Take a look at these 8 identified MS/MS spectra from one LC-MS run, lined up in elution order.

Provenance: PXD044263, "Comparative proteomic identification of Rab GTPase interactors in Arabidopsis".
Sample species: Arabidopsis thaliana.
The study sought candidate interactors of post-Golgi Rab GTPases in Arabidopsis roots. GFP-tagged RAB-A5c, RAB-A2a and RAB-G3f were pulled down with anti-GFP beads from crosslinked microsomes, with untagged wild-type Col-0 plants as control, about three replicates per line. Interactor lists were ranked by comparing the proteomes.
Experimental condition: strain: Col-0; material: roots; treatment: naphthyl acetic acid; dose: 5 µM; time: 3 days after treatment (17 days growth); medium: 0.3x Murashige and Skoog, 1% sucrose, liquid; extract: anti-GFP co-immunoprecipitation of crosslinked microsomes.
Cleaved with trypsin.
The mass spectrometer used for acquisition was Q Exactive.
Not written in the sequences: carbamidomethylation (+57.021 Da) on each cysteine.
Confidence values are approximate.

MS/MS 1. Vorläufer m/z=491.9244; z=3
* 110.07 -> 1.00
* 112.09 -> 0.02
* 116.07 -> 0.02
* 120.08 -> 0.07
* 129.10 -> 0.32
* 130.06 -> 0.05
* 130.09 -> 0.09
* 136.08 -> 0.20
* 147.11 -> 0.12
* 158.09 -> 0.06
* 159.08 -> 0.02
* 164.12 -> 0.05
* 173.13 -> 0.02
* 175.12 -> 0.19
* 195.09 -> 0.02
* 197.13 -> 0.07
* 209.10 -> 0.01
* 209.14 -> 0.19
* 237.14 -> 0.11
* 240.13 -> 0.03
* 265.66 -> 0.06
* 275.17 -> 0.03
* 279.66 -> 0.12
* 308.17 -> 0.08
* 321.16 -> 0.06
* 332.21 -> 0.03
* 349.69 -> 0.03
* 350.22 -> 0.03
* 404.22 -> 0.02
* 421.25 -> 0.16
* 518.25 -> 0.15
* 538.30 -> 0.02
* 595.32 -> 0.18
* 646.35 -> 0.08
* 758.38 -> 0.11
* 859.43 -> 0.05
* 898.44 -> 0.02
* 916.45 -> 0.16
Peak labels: Imm-H (110.07), Imm-R-17 (112.09), Imm-Y (136.08), y1-17 (158.09), internal GT (159.08), y1 (175.12), internal HG (195.09), internal AH (209.10), a2 (209.14), b2 (237.14), b5^2 (279.66), b6^2 (308.17), y2-17 (321.16), b3-18 (332.21), b7-18^2 (349.69), b3 (350.22), b4 (421.25), y9-18^2 (518.25), y4 (538.30), y5 (595.32), y6 (758.38), y7 (859.43), y8-18 (898.44), y8 (916.45)
Match: HVLAHGTYGTVYR [almost certain, 99%]
Mods: none
Explained intensity: 75%
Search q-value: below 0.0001

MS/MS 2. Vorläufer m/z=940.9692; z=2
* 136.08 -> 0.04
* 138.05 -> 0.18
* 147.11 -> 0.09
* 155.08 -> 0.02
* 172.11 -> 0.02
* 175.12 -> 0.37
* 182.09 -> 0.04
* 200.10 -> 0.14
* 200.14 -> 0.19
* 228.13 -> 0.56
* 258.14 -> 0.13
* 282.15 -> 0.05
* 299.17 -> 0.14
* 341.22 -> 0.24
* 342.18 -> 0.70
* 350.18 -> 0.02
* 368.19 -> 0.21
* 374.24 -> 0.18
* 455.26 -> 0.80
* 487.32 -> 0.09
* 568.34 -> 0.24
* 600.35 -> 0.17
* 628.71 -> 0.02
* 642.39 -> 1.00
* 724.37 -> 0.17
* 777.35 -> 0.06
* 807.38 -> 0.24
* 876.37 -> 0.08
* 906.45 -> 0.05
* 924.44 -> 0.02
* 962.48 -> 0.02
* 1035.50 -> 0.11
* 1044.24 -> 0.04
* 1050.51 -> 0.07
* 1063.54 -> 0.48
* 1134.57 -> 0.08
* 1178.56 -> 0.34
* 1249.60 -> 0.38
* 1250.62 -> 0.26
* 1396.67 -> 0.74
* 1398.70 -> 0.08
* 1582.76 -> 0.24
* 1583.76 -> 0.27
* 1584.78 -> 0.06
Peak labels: a2 (172.11), y1 (175.12), b2-18 (182.09), b2 (200.10), internal AVS (258.14), b3-17 (282.15), b3 (299.17), b4-18 (368.19), y8 (962.48), y9 (1063.54), y10 (1178.56), y11 (1249.60), y12 (1396.67), y14 (1582.76), y14 M+1 (1583.76)
Match: QAVSVFADTQSSEIKDR [almost certain, 99%]
Mods: none
Explained intensity: 38%
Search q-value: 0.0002

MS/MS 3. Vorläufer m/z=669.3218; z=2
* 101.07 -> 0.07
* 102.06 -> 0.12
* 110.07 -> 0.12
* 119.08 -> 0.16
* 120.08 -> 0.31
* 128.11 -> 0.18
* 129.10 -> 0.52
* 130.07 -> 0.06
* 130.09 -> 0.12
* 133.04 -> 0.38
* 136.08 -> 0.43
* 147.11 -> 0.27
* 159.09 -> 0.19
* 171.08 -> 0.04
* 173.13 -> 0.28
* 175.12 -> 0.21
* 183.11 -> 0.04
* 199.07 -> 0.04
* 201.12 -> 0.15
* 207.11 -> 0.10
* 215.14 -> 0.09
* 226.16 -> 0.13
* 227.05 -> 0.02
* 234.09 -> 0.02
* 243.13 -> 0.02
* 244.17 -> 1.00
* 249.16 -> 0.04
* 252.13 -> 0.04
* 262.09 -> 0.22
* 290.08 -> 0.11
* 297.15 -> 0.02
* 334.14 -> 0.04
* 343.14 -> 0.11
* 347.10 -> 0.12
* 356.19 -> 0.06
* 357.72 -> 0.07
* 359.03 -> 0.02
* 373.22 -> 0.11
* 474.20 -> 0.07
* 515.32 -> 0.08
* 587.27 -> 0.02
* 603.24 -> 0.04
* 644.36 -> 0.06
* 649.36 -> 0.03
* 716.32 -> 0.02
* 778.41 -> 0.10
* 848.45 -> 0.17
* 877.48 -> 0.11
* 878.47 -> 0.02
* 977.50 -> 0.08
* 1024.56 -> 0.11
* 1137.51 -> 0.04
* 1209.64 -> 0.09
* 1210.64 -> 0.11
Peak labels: Imm-E (102.06), Imm-F (120.08), y1-18 (129.10), y1-17 (130.09), Imm-C(cam) (133.04), y1 (147.11), a2 (173.13), b2-18 (183.11), b2 (201.12), y2-18 (226.16), y2 (244.17), internal EGF (334.14), b3-18 (343.14), internal CEG (347.10), y5 (515.32), y6 (644.36), y8 (848.45), y9 (977.50), y10 (1137.51)
Match: VTCEGFEGTIPK [almost certain, 99%]
Mods: only the fixed ones
Explained intensity: 56%
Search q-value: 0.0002
Probably mixed in: KGQFVEYIPTR/2 at m/z 669.36, with y1 (175.12), y3 (373.22), y5 (649.36), y6 (778.41), y7 (877.48)

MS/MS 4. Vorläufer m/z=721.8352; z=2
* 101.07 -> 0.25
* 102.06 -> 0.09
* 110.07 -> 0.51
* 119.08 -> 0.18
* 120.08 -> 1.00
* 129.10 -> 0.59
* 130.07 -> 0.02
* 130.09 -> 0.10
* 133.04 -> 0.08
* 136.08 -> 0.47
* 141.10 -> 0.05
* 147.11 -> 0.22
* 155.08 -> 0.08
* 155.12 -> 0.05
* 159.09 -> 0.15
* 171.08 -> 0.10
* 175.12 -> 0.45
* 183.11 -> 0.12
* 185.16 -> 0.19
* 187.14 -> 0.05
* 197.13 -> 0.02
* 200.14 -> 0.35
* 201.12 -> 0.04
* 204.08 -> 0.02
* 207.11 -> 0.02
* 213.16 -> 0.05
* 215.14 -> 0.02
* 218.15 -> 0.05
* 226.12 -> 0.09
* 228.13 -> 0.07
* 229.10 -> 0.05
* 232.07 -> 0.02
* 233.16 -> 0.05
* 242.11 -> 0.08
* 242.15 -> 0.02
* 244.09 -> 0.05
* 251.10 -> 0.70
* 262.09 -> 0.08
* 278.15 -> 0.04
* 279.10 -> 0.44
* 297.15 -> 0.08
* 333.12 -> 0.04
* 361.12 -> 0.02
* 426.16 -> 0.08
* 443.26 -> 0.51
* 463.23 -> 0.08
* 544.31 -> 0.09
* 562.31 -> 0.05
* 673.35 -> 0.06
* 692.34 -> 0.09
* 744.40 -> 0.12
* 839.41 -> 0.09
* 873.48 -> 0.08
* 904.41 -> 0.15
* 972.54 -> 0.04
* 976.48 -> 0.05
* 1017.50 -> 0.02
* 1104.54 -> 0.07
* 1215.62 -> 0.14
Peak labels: Imm-E (102.06), Imm-F (120.08), y1-18 (129.10), y1-17 (130.09), Imm-C(cam) (133.04), Imm-Y (136.08), y1 (147.11), internal PG (155.08), y2-18 (200.14), y2-17 (201.12), internal CA-28 (204.08), y2 (218.15), internal PGA (226.12), internal CA (232.07), a2 (251.10), b2 (279.10), internal PGAA (297.15), internal CAE (361.12), b3 (426.16), y5 (443.26), y6 (544.31), y7 (673.35), y8 (744.40), y9 (904.41), y10 (1017.50)
Match: DYFLCAETPGAAK [almost certain, 99%]
Mods: only the fixed ones
Explained intensity: 62%
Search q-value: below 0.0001
Protein match: At2g30880/F7F1.9 (SWAP70, Q8VYJ6)

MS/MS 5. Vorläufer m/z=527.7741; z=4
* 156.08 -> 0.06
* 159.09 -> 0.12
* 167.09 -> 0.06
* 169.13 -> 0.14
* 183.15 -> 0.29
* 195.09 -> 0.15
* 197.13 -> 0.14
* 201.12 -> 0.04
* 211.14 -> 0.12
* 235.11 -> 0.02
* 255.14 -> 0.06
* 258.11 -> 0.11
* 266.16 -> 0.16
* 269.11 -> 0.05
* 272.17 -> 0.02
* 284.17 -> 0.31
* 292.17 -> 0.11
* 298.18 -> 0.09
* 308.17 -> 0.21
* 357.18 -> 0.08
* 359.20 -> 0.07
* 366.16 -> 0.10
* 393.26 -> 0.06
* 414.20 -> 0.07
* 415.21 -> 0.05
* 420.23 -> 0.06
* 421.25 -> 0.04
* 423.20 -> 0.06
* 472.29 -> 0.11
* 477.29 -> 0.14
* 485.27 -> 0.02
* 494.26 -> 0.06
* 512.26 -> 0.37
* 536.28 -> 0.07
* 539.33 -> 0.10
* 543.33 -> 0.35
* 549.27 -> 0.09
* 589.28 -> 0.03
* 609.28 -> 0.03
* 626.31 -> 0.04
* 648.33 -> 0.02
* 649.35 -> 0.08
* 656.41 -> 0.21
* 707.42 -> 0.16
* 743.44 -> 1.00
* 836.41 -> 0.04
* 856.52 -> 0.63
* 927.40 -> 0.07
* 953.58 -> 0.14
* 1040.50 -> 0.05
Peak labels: Imm-W (159.09), y2-18 (266.16), y2 (284.17), b2 (292.17), internal LGH (308.17), internal QEV (357.18), internal PMH (366.16), y3 (415.21), b3 (420.23), internal LLGH (421.25), internal GHLD (423.20), internal KQEV (485.27), y4-18 (494.26), y4 (512.26), b4 (549.27), y9^2 (589.28), y5-17 (609.28), y5 (626.31), b5 (648.33), y14-17^2 (836.41), y7 (927.40), y8 (1040.50)
Match: YKQEVLLGHLDWNPMHK [almost certain, 99%]
Mods: none
Explained intensity: 32%
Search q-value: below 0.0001
Probably mixed in: VPLSLALSPR/2 at m/z 526.83, with b2 (197.13), y2 (272.17), y3 (359.20), y4 (472.29), y5 (543.33), y6 (656.41), y7 (743.44), y8 (856.52), y9 (953.58)

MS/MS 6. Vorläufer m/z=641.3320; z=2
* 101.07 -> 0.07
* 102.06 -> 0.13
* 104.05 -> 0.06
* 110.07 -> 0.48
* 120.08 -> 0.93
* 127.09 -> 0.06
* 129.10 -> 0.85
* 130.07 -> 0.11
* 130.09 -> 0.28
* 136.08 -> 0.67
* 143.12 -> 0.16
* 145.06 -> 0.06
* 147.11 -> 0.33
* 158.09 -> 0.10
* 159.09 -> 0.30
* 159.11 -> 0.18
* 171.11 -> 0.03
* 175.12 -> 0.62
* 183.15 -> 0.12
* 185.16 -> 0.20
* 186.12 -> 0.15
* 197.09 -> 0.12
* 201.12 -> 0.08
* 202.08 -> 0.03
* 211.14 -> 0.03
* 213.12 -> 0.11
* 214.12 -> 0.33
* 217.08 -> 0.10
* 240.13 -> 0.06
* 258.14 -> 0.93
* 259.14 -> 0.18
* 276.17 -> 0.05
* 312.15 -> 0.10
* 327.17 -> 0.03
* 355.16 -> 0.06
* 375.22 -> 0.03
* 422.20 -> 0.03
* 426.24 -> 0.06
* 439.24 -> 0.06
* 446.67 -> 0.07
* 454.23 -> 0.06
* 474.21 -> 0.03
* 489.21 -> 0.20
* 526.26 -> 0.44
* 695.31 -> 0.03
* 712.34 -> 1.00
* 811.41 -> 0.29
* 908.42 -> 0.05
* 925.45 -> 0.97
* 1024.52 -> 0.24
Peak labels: Imm-Y (136.08), internal GL-28 (143.12), b2 (145.06), y1-17 (158.09), Imm-W (159.09), internal GL (171.11), y1 (175.12), internal VN-28 (186.12), internal VN (214.12), b3-18 (240.13), b3 (258.14), y2-17 (259.14), y2 (276.17), y3-17 (422.20), b5-17 (454.23), y4 (526.26), y5-17 (695.31), y5 (712.34), y6 (811.41), y7-17 (908.42), y7 (925.45), y8 (1024.52)
Match: SGLVNVWSYTR [almost certain, 99%]
Mods: none
Explained intensity: 58%
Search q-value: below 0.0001

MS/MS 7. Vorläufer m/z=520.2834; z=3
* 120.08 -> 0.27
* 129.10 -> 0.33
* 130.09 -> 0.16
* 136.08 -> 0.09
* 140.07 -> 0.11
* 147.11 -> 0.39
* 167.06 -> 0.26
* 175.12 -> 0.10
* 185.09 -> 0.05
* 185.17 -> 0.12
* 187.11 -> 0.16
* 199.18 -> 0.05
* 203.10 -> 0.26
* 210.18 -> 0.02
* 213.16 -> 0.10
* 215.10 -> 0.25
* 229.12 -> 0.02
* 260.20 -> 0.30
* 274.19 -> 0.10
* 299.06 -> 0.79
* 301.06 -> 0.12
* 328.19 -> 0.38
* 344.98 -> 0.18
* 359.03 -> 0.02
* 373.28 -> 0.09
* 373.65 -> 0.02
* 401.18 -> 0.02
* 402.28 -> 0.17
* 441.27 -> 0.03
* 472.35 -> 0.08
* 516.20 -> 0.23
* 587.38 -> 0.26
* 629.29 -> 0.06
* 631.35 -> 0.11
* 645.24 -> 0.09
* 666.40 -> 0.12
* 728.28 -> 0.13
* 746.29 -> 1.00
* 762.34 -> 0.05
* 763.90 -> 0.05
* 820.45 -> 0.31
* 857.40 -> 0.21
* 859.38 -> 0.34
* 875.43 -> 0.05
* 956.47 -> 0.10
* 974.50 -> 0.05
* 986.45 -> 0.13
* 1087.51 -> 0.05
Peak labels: y1-18 (129.10), y1-17 (130.09), y1 (147.11), a2 (203.10), y2 (260.20), internal IDV (328.19), y3 (373.28), b6^2 (373.65), internal EDR (401.18), internal LIDV (441.27), y4 (472.35), internal DRED (516.20), y5 (587.38), b6-18 (728.28), b6 (746.29), b7 (859.38), b9 (1087.51)
Match: TEDREDLIDVLLK [almost certain, 99%]
Mods: none
Explained intensity: 49%
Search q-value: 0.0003

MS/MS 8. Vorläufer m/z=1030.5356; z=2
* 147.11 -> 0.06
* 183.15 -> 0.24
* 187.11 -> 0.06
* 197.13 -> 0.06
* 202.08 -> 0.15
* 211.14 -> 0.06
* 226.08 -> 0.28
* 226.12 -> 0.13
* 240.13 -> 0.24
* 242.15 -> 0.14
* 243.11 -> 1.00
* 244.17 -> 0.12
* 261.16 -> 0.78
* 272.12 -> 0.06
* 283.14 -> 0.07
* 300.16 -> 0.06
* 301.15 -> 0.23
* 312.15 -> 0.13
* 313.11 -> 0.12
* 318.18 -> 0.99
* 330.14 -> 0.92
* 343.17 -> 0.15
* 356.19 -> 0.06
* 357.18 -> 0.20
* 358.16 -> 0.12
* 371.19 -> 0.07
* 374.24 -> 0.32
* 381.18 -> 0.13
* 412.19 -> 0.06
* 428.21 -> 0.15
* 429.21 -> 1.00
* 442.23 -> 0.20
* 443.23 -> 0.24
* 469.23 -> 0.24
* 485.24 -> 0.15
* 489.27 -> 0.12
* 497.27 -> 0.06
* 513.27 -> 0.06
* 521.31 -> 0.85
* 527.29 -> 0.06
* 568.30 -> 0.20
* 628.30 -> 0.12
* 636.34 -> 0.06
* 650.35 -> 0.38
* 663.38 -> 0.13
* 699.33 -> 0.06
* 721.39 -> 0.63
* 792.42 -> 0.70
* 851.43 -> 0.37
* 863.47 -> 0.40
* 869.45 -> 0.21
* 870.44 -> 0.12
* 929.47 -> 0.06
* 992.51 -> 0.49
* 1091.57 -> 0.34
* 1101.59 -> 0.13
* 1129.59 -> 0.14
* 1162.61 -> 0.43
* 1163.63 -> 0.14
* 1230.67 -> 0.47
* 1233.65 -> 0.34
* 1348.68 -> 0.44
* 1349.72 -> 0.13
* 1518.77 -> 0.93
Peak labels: y1 (147.11), b2 (187.11), internal SN (202.08), internal QI (242.15), internal NQ (243.11), y2 (261.16), internal EAA (272.12), b3-18 (283.14), internal LDA (300.16), b3 (301.15), internal SNQ (330.14), internal NQI (356.19), internal GLDA (357.18), internal LDAA (371.19), y3 (374.24), b4-17 (412.19), b4 (429.21), internal SNQI (443.23), y4 (521.31), y5 (650.35), y6 (721.39), y7 (792.42), y8 (863.47), y9 (992.51), y10 (1091.57), y11 (1162.61), y12 (1233.65), y13 (1348.68), y15 (1518.77)
Match: VSNQIGLDAAVEAAAEFLNK [almost certain, 99%]
Mods: none
Explained intensity: 65%
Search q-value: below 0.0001